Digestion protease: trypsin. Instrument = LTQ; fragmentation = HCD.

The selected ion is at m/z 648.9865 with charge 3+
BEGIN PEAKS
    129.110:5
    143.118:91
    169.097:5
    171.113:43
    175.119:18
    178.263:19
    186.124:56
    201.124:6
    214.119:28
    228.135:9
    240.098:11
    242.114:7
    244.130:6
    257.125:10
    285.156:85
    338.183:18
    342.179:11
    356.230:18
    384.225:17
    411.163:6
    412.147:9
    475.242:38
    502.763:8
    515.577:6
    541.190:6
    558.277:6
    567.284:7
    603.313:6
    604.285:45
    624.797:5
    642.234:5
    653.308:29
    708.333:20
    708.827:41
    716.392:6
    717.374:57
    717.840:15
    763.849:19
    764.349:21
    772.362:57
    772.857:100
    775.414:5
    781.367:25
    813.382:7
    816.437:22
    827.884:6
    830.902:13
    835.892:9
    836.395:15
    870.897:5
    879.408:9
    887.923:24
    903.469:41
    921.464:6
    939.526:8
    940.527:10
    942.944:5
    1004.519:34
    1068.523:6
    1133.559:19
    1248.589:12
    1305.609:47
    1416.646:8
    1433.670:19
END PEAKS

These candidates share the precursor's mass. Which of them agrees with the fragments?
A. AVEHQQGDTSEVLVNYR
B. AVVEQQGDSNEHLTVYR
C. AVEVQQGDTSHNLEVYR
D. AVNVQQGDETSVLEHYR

Answer: D
How many b and y ions match? 4 for A, 4 for B, 4 for C and 22 for D.

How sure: confident, 99%
Peaks accounted for:
- y1, 175.119
- y2, 338.183
- y3, 475.242
- y4, 604.285
- y5, 717.374
- y6, 816.437
- y7, 903.469
- y8, 1004.519
- y8(2+), 502.763
- y9, 1133.559
- y9(2+), 567.284
- y10, 1248.589
- y10(2+), 624.797
- y11, 1305.609
- y11(2+), 653.308
- y12, 1433.670
- y13(2+), 781.367
- y14(2+), 830.902
- y15(2+), 887.923
- b2, 171.113
- b3, 285.156
- b4, 384.225
- y9-18(2+), 558.277
- y12-17, 1416.646
- y12-18(2+), 708.333
- y12-17(2+), 708.827
- y13-18(2+), 772.362
- y13-17(2+), 772.857
- y15-17(2+), 879.408
- a2, 143.118
- a4, 356.230
- internal VN-28, 186.124
- internal VN, 214.119
- internal VQ, 228.135
- internal QQ, 257.125
- internal NVQ, 342.179